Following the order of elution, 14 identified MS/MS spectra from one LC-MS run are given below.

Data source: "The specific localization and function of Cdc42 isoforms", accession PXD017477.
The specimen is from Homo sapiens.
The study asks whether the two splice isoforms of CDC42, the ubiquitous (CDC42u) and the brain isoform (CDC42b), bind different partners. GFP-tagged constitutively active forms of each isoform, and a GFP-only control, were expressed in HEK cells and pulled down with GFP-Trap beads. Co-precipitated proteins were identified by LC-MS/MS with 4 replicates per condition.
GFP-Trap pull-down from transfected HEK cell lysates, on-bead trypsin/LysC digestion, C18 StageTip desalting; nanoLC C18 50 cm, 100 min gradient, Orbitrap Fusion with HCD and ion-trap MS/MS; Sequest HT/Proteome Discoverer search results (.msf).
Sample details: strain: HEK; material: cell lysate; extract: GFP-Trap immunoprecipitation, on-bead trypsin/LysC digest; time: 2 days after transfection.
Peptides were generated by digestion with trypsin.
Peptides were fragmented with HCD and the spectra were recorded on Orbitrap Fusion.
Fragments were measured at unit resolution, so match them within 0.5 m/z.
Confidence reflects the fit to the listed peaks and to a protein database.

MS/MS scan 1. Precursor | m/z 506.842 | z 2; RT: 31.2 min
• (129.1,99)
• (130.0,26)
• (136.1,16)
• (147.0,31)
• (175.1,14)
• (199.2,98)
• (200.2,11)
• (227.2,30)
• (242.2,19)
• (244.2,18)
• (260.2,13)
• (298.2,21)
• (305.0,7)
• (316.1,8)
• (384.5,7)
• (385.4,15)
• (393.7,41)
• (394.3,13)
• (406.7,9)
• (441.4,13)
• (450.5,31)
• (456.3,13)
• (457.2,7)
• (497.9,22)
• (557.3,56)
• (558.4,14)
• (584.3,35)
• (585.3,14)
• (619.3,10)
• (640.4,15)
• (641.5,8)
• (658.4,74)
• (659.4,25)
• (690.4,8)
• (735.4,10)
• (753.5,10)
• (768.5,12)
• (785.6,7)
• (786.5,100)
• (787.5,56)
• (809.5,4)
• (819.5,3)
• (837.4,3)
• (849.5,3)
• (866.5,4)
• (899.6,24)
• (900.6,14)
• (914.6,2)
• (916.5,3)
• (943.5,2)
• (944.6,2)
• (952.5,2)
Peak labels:
* 129.1 = y1-H2O
* 147.0 = y1
* 199.2 = a2
* 227.2 = b2
* 242.2 = y2-H2O
* 260.2 = y2
* 393.7 = y7++
* 441.4 = y8-H2O++
* 450.5 = y8++
* 456.3 = b4
* 497.9 = prec-H2O++
* 557.3 = y5
* 558.4 = y5 isotope
* 640.4 = b6
* 641.5 = b6 isotope
* 658.4 = y6
* 659.4 = y6 isotope
* 735.4 = b7-H2O
* 753.5 = b7
* 768.5 = y7-H2O
* 786.5 = y7
* 787.5 = y7 isotope
* 849.5 = b8-NH3
* 866.5 = b8
* 899.6 = y8
* 900.6 = y8 isotope
Match: ILKTPSILK
Estimated probability: 0.99
Formula: C48H89N11O12
Monoisotopic mass: 1011.6692 Da
Protein match: Derlin-2 (DERL2, Q9GZP9)
Location: 198-206

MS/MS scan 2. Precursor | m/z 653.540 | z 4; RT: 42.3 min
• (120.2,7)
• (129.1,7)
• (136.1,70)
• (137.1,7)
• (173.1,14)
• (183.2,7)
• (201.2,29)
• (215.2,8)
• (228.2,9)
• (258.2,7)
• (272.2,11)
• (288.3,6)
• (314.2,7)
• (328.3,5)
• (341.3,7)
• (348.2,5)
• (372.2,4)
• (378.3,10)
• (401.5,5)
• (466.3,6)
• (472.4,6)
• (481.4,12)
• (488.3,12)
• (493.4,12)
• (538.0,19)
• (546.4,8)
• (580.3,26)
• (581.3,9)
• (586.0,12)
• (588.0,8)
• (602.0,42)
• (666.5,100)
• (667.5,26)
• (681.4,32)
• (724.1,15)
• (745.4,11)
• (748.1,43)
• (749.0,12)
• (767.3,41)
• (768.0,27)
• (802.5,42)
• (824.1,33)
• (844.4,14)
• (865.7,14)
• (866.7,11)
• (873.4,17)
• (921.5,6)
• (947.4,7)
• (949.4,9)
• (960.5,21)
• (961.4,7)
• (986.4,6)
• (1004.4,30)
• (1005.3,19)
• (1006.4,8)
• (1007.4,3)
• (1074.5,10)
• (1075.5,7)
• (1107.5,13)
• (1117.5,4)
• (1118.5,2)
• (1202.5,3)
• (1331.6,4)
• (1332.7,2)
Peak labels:
* 129.1 = y1-H2O
* 136.1 = immonium Y
* 228.2 = b2
* 314.2 = a3
* 341.3 = y7++
* 378.3 = y4
* 481.4 = b8++
* 493.4 = y5
* 538.0 = b9++
* 580.3 = y6
* 581.3 = y6 isotope
* 602.0 = b10++
* 666.5 = b11++
* 681.4 = y7
* 745.4 = b6
* 748.1 = b12++
* 824.1 = b14-H2O++
* 844.4 = y8
* 947.4 = y9
* 986.4 = y10-H2O
* 1004.4 = y10
* 1005.3 = y10 isotope
* 1074.5 = b9
* 1075.5 = b9 isotope
* 1202.5 = b10
* 1331.6 = b11
* 1332.7 = b11 isotope
Match: INNHEHTDIQEYIGCYTSDSSGK
Estimated probability: 0.90
Protein match: Midasin (MDN1, Q9NU22)
Location: 1108-1130

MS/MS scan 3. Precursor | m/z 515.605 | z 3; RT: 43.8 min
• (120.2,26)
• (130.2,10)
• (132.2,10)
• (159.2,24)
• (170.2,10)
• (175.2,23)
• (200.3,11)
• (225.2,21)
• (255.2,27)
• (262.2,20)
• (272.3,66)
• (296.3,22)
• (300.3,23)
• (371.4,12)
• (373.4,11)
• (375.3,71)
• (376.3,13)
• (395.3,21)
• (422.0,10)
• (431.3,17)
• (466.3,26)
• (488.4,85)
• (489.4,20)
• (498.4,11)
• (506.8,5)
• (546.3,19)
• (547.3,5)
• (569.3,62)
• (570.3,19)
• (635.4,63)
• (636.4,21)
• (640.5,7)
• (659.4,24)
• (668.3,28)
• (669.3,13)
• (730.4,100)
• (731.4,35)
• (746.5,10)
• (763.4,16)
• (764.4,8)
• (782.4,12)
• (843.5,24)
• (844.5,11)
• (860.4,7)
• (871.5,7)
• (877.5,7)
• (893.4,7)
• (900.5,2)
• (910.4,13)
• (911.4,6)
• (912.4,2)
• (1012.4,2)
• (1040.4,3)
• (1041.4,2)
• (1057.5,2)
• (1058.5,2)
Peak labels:
* 120.2 = immonium F
* 175.2 = y1
* 225.2 = b2
* 262.2 = y2
* 296.3 = b3
* 375.3 = y3
* 376.3 = y3 isotope
* 395.3 = b4
* 466.3 = b5
* 488.4 = y4
* 489.4 = y4 isotope
* 569.3 = b6
* 570.3 = b6 isotope
* 635.4 = y5
* 636.4 = y5 isotope
* 668.3 = b7
* 669.3 = b7 isotope
* 746.5 = y6-NH3
* 763.4 = y6
* 764.4 = y6 isotope
* 782.4 = b8
* 877.5 = y7
* 893.4 = b9-NH3
* 910.4 = b9
* 911.4 = b9 isotope
* 1040.4 = b10-NH3
* 1041.4 = b10-NH3 isotope
* 1057.5 = b10
Match: SHAVACVNQFIISR
Estimated probability: 0.90
Protein match: Transportin-1 (TNPO1, Q92973)
Location: 200-213

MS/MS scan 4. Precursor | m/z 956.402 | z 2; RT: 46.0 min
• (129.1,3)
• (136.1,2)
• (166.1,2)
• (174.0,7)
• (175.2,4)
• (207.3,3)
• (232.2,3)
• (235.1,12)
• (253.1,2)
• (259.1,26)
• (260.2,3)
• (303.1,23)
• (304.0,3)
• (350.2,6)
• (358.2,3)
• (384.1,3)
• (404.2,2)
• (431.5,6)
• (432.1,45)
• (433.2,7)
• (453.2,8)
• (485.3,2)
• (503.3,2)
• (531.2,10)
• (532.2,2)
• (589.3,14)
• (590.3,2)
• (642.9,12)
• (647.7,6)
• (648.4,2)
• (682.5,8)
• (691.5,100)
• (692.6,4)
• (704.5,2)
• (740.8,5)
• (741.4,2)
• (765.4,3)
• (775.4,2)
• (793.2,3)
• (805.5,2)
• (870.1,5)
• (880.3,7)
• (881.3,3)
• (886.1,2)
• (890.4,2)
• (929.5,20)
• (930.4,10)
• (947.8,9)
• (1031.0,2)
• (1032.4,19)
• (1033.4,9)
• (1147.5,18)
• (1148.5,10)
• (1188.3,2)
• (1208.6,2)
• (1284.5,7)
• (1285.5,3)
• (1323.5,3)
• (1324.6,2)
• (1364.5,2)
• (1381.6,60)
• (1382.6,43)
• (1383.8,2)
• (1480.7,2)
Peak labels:
* 174.0 = b1
* 232.2 = y2
* 303.1 = b2 or y3
* 404.2 = a3
* 432.1 = b3
* 433.2 = b3 isotope
* 485.3 = y5-NH3
* 503.3 = a4
* 531.2 = b4
* 532.2 = b4 isotope
* 589.3 = y6
* 590.3 = y6 isotope
* 642.9 = y13++
* 682.5 = y14-H2O++
* 691.5 = y14++
* 704.5 = y7
* 740.8 = y15++
* 765.4 = b6
* 775.4 = y8
* 870.1 = y17++
* 880.3 = b7
* 881.3 = b7 isotope
* 929.5 = y10
* 930.4 = y10 isotope
* 1032.4 = y11
* 1033.4 = y11 isotope
* 1147.5 = y12
* 1148.5 = y12 isotope
* 1284.5 = y13
* 1285.5 = y13 isotope
* 1323.5 = b12
* 1324.6 = b12 isotope
* 1364.5 = y14-NH3
* 1381.6 = y14
* 1382.6 = y14 isotope
* 1480.7 = y15
Match: [+42.0106]-MEEVPHDCPGADSAQAGR
Estimated probability: 0.90
Protein match: Cytosolic Fe-S cluster assembly factor NUBP1 (NUBP1, P53384)
Location: 1-18

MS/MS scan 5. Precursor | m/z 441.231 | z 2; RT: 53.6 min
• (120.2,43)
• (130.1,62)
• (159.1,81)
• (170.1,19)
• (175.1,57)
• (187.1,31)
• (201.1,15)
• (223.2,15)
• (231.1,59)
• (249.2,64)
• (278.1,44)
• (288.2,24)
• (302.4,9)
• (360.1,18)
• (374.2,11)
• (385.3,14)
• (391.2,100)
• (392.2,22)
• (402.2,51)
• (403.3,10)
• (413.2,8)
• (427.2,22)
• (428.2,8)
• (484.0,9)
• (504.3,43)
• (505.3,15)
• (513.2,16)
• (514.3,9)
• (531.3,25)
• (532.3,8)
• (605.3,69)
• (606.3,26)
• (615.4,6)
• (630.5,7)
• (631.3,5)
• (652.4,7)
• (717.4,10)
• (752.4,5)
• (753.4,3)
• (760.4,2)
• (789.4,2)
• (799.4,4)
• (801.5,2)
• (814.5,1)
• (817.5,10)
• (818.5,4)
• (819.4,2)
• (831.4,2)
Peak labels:
* 120.2 = immonium F
* 175.1 = y1
* 249.2 = a2
* 278.1 = y2
* 360.1 = b3-H2O
* 374.2 = y3-NH3
* 391.2 = y3
* 392.2 = y3 isotope
* 504.3 = y4
* 505.3 = y4 isotope
* 605.3 = y5
* 606.3 = y5 isotope
* 752.4 = y6
* 753.4 = y6 isotope
Match: EFTLLCR
Estimated probability: 0.90
Protein match: Importin-13 (IPO13, O94829)
Location: 946-952

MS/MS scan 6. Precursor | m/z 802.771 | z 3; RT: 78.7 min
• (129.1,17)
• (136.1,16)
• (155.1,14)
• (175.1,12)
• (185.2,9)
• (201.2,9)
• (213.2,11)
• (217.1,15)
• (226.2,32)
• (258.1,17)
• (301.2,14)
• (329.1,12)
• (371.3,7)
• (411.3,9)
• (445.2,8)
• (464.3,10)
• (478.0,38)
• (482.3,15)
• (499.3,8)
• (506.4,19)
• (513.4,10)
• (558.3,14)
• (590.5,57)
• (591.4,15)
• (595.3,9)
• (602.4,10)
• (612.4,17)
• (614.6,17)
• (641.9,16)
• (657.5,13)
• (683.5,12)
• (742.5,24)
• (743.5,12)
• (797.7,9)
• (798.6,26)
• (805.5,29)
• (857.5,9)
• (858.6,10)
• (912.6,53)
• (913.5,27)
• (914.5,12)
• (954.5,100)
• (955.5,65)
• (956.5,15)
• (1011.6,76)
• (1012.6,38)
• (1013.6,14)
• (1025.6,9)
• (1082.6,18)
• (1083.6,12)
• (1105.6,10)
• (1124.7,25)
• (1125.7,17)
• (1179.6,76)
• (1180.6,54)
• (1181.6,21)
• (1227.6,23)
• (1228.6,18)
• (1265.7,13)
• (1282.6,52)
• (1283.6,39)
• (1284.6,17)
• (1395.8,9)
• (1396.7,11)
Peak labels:
* 175.1 = y1
* 411.3 = y3
* 464.3 = y4-H2O
* 478.0 = y8++
* 482.3 = y4 or b5-NH3
* 499.3 = b5
* 506.4 = b10++
* 513.4 = y9++
* 590.5 = y11++
* 595.3 = y5
* 612.4 = b6
* 614.6 = b12++
* 641.9 = y12++
* 683.5 = b7
* 742.5 = y6
* 743.5 = y6 isotope
* 798.6 = b8
* 857.5 = y7
* 912.6 = b9
* 913.5 = b9 isotope
* 954.5 = y8
* 955.5 = y8 isotope
* 1011.6 = b10
* 1012.6 = b10 isotope
* 1025.6 = y9
* 1082.6 = y10
* 1083.6 = y10 isotope
* 1124.7 = b11
* 1125.7 = b11 isotope
* 1179.6 = y11
* 1180.6 = y11 isotope
* 1227.6 = b12
* 1228.6 = b12 isotope
* 1282.6 = y12
* 1283.6 = y12 isotope
* 1395.8 = y13
Match: KGTVLLADNVICPGAPDFLAHVR
Estimated probability: 0.90
Protein match: Catechol O-methyltransferase (COMT, P21964)
Location: 212-234

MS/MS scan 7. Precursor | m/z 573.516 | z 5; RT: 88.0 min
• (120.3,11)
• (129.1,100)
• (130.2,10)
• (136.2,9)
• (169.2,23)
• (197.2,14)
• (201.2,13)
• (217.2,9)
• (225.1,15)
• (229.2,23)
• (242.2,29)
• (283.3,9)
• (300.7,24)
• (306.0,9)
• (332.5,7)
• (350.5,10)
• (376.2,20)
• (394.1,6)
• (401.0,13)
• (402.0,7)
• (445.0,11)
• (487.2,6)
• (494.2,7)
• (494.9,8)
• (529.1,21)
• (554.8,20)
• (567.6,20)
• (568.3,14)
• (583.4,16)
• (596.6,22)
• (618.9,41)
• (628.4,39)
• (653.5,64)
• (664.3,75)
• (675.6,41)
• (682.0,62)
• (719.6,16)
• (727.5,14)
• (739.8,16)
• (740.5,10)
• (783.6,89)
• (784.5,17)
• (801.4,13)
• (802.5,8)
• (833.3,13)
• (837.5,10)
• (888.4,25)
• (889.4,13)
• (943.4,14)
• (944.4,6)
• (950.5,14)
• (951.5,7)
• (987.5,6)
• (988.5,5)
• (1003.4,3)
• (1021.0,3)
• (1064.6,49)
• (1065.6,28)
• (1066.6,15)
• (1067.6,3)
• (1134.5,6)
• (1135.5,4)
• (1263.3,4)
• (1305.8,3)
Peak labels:
* 225.1 = b2-NH3
* 242.2 = b2
* 494.2 = y9++
* 596.6 = b10++
* 653.5 = b11++
* 664.3 = y6
* 682.0 = y12++
* 801.4 = y7
* 802.5 = y7 isotope
* 888.4 = y8
* 889.4 = y8 isotope
* 987.5 = y9
* 1134.5 = y10
* 1135.5 = y10 isotope
* 1263.3 = y22++
* 1305.8 = b11
Match: LKPVELRELLNPVVEFVSHPSTTCR
Estimated probability: 0.90
Protein match: DNA-dependent protein kinase catalytic subunit (PRKDC, P78527)
Location: 2446-2470

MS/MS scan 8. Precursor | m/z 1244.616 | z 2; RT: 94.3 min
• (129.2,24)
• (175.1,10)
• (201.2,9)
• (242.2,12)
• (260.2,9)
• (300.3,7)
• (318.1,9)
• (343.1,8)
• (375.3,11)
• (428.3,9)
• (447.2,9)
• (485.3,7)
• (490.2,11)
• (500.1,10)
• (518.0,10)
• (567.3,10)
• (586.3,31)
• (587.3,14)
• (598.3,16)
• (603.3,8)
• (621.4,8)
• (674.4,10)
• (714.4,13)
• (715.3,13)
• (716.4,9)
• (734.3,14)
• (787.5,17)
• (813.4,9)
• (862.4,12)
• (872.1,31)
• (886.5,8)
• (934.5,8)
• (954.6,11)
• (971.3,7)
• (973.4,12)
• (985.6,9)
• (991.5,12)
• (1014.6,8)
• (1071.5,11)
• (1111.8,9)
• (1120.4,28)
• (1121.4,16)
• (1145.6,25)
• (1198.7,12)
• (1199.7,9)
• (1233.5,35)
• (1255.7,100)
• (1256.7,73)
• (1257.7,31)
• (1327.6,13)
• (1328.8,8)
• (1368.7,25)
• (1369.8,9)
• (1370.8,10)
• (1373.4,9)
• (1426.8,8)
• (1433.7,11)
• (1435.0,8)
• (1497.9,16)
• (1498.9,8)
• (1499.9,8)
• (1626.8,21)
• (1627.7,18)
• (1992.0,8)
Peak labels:
* 175.1 = y1
* 300.3 = b2-H2O
* 318.1 = b2
* 375.3 = y3
* 447.2 = b3
* 490.2 = a4
* 500.1 = b4-H2O
* 603.3 = b5-H2O
* 621.4 = b5
* 734.3 = b6
* 862.4 = b7
* 872.1 = b15++
* 934.5 = y16++
* 973.4 = b8-H2O
* 991.5 = b8
* 1071.5 = y9
* 1120.4 = b9
* 1121.4 = b9 isotope
* 1233.5 = b10
* 1255.7 = y11
* 1256.7 = y11 isotope
* 1368.7 = y12
* 1369.8 = y12 isotope
* 1497.9 = y13
* 1498.9 = y13 isotope
* 1626.8 = y14
* 1627.7 = y14 isotope
Match: WMEACLKEELPSPVELEESLR
Estimated probability: 0.90
Protein match: Ras GTPase-activating-like protein IQGAP3 (IQGAP3, Q86VI3)
Location: 43-63

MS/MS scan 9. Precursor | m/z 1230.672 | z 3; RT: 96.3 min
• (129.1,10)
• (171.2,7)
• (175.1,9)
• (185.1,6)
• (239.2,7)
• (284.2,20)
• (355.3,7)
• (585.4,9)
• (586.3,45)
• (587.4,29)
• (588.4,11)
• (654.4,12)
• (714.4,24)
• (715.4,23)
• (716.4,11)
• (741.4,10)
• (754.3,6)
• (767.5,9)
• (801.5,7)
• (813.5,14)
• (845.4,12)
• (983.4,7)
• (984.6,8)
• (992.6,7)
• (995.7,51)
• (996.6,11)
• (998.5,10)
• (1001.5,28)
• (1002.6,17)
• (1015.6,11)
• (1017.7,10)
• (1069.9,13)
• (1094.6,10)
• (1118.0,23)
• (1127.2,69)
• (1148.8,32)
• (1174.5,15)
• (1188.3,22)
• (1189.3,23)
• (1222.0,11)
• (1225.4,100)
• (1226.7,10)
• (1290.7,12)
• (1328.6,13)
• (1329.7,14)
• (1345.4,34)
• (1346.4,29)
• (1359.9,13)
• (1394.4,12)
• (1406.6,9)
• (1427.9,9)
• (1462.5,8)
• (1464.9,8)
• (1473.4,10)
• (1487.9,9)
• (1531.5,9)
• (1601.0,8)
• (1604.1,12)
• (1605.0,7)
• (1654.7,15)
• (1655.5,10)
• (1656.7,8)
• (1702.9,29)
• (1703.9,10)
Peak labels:
* 129.1 = y1-H2O
* 171.2 = b2
* 284.2 = b3
* 355.3 = a4
* 654.4 = y5
* 767.5 = y6
* 983.4 = y8-H2O
* 984.6 = y8-NH3
* 1001.5 = y8
* 1002.6 = y8 isotope
* 1069.9 = y28+++
* 1094.6 = b11-NH3
* 1290.7 = y22++
* 1345.4 = b25++
* 1394.4 = y24++
* 1462.5 = b27++
* 1473.4 = y26++
* 1604.1 = y28++
* 1654.7 = y29++
Match: VALVTFNSAAHNKPSLIRDLLDTVLPHLYNETK
Estimated probability: 0.90
Formula: C167H269N45O49
Monoisotopic mass: 3688.9941 Da
Protein match: Cullin-associated NEDD8-dissociated protein 1 (CAND1, Q86VP6)
Location: 1025-1057

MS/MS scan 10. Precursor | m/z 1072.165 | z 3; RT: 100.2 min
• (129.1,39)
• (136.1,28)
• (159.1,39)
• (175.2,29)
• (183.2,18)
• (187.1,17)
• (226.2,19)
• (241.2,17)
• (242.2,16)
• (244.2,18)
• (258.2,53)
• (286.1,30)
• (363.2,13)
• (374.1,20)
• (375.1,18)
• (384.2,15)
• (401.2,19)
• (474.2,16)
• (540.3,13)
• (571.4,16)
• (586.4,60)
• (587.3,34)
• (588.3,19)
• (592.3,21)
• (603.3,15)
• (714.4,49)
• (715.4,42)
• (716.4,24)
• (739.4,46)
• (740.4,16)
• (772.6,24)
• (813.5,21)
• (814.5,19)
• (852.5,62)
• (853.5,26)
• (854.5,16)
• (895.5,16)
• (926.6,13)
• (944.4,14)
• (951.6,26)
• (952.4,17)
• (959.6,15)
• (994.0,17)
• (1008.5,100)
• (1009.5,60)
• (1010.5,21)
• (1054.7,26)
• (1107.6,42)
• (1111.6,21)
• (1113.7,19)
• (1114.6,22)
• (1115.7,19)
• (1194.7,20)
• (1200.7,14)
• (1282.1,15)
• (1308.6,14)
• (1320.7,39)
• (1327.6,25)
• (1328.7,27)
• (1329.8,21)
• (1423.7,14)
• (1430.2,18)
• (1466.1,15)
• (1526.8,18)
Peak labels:
* 136.1 = immonium Y
* 159.1 = immonium W
* 175.2 = y1
* 258.2 = a2
* 286.1 = b2
* 363.2 = y3
* 401.2 = b3
* 592.3 = y5
* 739.4 = y6
* 740.4 = y6 isotope
* 852.5 = y7
* 853.5 = y7 isotope
* 951.6 = y8
* 952.4 = y8 isotope
* 1008.5 = y9
* 1009.5 = y9 isotope
* 1054.7 = b18++
* 1107.6 = y10
* 1114.6 = b9
* 1115.7 = b9 isotope
* 1194.7 = y11
* 1308.6 = y12
* 1423.7 = y13
* 1526.8 = y14
Match: WVDYSDKYGLGYQLCDNSVGVLFNDSTR
Estimated probability: 0.90
Protein match: Serine/threonine-protein kinase PLK1 (PLK1, P53350)
Location: 414-441

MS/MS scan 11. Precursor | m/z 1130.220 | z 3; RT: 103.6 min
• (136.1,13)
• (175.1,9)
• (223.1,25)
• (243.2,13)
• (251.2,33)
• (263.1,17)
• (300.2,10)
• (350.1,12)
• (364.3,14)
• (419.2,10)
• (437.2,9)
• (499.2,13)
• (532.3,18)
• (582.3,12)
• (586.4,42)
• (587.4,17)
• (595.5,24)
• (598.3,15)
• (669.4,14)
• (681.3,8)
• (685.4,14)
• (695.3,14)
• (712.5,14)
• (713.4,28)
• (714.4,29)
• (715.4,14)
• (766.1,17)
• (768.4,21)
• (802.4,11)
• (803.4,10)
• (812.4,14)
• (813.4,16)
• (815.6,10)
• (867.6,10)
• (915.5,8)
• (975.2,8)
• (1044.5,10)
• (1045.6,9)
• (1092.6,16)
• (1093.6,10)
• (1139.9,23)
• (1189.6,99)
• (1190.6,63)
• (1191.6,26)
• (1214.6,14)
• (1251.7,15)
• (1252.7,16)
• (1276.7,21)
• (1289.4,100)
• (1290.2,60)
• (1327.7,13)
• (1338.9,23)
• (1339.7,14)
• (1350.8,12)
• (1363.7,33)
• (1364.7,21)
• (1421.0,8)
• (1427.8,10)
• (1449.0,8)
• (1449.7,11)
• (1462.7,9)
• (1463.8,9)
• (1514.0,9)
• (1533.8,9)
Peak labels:
* 136.1 = immonium Y
* 175.1 = y1
* 223.1 = a2
* 251.2 = b2
* 300.2 = y5++
* 364.3 = b3
* 532.3 = b5-H2O
* 582.3 = y5-NH3
* 595.5 = y11++
* 695.3 = b6-H2O or y6-NH3
* 712.5 = y6
* 713.4 = b6
* 812.4 = b7
* 1092.6 = y10
* 1093.6 = y10 isotope
* 1189.6 = y11
* 1190.6 = y11 isotope
* 1276.7 = y12
* 1289.4 = y25++
* 1338.9 = y26++
* 1363.7 = y13
* 1364.7 = y13 isotope
* 1449.0 = y28++
* 1462.7 = y14 or b14-H2O
* 1533.8 = y15
Match: SYIEGYVPSQADVAVFEAVSSPPPADLCHALR
Estimated probability: 0.90
Protein match: Elongation factor 1-beta (EEF1B2, P24534)
Location: 23-54

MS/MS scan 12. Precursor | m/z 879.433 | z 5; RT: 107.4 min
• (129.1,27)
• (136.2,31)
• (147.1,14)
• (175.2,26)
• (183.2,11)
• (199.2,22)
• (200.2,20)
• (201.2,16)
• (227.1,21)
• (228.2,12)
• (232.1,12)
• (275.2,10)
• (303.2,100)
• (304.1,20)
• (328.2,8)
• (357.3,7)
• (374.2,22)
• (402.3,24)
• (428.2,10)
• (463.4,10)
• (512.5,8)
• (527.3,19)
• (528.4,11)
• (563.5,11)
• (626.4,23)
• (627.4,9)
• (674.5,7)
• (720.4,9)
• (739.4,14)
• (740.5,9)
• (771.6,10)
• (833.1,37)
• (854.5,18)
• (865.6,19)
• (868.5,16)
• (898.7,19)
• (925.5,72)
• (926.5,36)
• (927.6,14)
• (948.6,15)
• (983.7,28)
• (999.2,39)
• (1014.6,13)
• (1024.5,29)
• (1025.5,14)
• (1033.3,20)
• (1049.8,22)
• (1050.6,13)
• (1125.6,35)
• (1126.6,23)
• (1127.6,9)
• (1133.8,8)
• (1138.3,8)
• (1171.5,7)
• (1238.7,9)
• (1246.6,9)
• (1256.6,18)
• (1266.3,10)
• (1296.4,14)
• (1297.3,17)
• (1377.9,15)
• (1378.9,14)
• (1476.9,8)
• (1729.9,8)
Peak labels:
* 136.2 = immonium Y
* 147.1 = a2
* 175.2 = y1
* 275.2 = a3
* 303.2 = b3
* 374.2 = a4
* 402.3 = b4
* 463.4 = y8++
* 527.3 = y4
* 563.5 = y10++
* 626.4 = y5
* 627.4 = y5 isotope
* 739.4 = y6
* 854.5 = b8
* 868.5 = y7
* 898.7 = y24+++
* 925.5 = y8
* 926.5 = y8 isotope
* 1024.5 = y9 or b18-H2O++
* 1049.8 = y19++
* 1125.6 = y10
* 1126.6 = y10 isotope
* 1238.7 = y11
Match: ACQVPEPEERFAVDEYSDMVAVAKPMVYITVGELVNTHR
Estimated probability: 0.90
Protein match: Ras GTPase-activating-like protein IQGAP3 (IQGAP3, Q86VI3)
Location: 1253-1291

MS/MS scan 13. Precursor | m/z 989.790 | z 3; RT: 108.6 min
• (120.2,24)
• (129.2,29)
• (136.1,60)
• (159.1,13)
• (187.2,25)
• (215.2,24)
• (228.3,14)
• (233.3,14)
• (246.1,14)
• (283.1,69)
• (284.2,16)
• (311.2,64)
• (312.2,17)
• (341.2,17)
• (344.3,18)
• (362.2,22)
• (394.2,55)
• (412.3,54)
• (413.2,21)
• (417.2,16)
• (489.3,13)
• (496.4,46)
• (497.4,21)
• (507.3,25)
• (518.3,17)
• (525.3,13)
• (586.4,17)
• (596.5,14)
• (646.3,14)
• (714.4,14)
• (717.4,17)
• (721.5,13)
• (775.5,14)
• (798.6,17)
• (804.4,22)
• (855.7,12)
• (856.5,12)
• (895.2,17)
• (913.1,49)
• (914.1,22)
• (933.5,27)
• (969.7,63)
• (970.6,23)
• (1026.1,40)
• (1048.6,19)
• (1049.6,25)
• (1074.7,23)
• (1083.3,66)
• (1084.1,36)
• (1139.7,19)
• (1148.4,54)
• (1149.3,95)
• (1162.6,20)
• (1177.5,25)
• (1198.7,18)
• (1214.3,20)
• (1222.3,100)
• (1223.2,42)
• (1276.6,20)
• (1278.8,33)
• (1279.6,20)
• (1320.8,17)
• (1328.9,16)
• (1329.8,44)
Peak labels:
* 120.2 = immonium F
* 129.2 = y1-H2O
* 136.1 = immonium Y
* 283.1 = a2
* 311.2 = b2
* 394.2 = b3-H2O
* 412.3 = b3
* 413.2 = b3 isotope
* 417.2 = y4
* 507.3 = b4-H2O
* 518.3 = y5
* 525.3 = b4
* 646.3 = y6
* 717.4 = y7
* 775.5 = a6
* 798.6 = y15++
* 804.4 = y8
* 913.1 = y17++
* 933.5 = y9
* 969.7 = y18++
* 1026.1 = y19++
* 1048.6 = y10
* 1083.3 = y20++
* 1139.7 = y21-H2O++
* 1148.4 = y21++
* 1177.5 = y11
* 1222.3 = y22++
* 1276.6 = y12
* 1278.8 = y23++
Match: YFTLFMNLLNDCSEVEDESAQTGGRK
Estimated probability: 0.90
Protein match: Neurofibromin (NF1, P21359)
Location: 1106-1131

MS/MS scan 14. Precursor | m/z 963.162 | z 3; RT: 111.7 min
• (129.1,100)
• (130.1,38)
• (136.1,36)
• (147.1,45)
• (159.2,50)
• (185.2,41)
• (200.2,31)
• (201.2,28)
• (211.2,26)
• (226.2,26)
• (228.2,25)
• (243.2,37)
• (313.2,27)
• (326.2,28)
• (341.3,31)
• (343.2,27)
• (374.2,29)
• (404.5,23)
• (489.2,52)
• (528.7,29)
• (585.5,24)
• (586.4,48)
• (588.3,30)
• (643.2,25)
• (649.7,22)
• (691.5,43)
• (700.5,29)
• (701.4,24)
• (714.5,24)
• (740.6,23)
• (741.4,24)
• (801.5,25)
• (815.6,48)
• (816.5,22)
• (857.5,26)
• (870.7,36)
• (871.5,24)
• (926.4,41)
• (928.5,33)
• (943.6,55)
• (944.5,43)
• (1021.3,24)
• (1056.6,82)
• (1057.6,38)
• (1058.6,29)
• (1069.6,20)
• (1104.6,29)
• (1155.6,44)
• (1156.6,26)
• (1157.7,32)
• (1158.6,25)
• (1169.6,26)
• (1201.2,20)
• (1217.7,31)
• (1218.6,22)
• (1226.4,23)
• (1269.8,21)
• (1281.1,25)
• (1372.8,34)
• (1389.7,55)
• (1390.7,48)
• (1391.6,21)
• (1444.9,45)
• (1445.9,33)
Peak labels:
* 129.1 = y1-H2O
* 147.1 = y1
* 185.2 = b2
* 243.2 = y2-NH3
* 313.2 = b3
* 374.2 = y3
* 489.2 = y4
* 528.7 = b9++ or y9++
* 585.5 = b10++
* 588.3 = y5
* 649.7 = b11++
* 691.5 = b12-H2O++
* 700.5 = b12++
* 701.4 = y6
* 801.5 = b14++
* 815.6 = y7
* 816.5 = y7 isotope
* 928.5 = b8
* 943.6 = y8
* 1056.6 = y9
* 1057.6 = y9 isotope
* 1157.7 = y10
* 1158.6 = y10 isotope
* 1169.6 = b10
* 1269.8 = y11-NH3
* 1389.7 = y12
* 1390.7 = y12 isotope
Match: AIQTEKEQQIETVCETIQNLVDNIK
Estimated probability: 0.90
Protein match: Serine/threonine-protein kinase SMG1 (SMG1, Q96Q15)
Location: 3388-3412